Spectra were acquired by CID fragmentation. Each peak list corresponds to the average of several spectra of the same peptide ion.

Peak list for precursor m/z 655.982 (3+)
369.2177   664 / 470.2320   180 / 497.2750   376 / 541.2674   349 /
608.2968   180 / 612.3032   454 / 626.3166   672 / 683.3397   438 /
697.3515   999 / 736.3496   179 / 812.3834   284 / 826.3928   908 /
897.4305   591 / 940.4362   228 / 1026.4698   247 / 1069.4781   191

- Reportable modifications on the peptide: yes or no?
  No.

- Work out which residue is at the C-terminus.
  Arginine (R)

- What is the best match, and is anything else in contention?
  FGPPAAAAEQEAEAEQPPR
P(correct): 0.99
Alternatives: none close

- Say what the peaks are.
  y3 369.22
b5 470.23
y4 497.28
b6 541.27
b7 612.30
y5 626.32
b8 683.34
y6 697.35
b9 812.38
y7 826.39
y8 897.43
b10 940.44
y9 1026.47
b11 1069.48

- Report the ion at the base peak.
  m/z: 697.3515 | Ion: y6 | Description: the last 6 residues (AEQPPR), charge 1+

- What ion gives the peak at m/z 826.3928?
  m/z 826.3928 is due to y7, that is, the last 7 residues (EAEQPPR), charge 1+.